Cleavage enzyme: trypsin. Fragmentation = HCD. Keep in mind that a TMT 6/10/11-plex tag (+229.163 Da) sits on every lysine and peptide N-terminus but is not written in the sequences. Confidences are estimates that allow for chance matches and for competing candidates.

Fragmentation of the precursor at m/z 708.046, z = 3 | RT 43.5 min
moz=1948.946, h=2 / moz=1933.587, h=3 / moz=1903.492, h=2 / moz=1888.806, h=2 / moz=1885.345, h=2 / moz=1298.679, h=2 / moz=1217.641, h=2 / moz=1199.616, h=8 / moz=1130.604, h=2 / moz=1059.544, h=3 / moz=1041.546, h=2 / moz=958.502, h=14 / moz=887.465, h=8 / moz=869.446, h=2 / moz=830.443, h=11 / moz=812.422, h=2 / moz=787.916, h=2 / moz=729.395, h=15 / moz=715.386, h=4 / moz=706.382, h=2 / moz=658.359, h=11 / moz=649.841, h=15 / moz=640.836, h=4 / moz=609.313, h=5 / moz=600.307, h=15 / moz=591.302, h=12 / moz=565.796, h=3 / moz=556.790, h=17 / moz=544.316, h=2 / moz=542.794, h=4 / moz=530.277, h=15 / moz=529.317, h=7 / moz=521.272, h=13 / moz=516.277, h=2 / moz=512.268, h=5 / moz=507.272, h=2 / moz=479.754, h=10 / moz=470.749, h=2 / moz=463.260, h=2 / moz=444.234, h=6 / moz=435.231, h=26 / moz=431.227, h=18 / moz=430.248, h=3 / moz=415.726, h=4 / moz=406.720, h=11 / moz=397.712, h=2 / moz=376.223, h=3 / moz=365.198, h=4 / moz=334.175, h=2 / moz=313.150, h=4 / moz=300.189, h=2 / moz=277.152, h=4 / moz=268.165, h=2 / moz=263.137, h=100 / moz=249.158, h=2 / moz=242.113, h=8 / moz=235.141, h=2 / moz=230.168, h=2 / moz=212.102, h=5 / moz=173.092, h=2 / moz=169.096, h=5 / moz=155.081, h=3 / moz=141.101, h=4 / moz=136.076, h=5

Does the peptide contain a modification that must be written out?
No, there is none to report.

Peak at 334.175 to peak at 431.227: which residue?
Subtraction gives 97.052, which matches the residue mass of proline (P) (97.053).

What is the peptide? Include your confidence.
EAVEATGATASVIYVPAPF, probability 0.90

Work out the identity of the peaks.
ion	m/z
y2	263.137
y3	334.175
y4	431.227
b2	430.248
b3	529.317
b4	658.359
b5	729.395
b6	830.443
b7	887.465
b8	958.502
b9	1059.544
b7-H2O	869.446
b9-H2O	1041.546
b11-H2O	1199.616
b12-H2O	1298.679
int PA-CO	141.101
int AT-H2O	155.081
int PA	169.096
int AT	173.092
int IY-CO	249.158
int VPA	268.165
int IY	277.152
int SVI	300.189
int VIY	376.223
imm Y	136.076
whole tag	230.168

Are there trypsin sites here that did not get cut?
None were missed.

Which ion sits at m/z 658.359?
What appears at m/z 658.359 is b4, namely the first 4 residues (EAVE), charge 1+.